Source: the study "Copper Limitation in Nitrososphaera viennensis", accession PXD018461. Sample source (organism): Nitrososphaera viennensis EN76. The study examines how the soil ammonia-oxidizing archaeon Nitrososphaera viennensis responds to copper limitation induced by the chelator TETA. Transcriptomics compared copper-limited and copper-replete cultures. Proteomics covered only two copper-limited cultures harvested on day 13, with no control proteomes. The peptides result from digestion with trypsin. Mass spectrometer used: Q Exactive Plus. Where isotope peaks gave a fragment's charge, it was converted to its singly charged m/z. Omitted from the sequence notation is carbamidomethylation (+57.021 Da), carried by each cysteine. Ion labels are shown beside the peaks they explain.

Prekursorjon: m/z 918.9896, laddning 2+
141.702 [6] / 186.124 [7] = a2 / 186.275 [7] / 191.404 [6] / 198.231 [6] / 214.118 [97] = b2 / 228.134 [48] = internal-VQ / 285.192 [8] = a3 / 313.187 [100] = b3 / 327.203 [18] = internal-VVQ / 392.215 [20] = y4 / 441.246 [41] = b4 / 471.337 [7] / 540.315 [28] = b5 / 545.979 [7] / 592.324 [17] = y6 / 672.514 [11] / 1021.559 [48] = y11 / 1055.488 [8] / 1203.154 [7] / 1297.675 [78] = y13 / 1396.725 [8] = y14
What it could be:
1. [Carbamyl]-AVVQVFEGTTGLTVSGTK: uncertain
Measured neutral mass: 1835.965 Da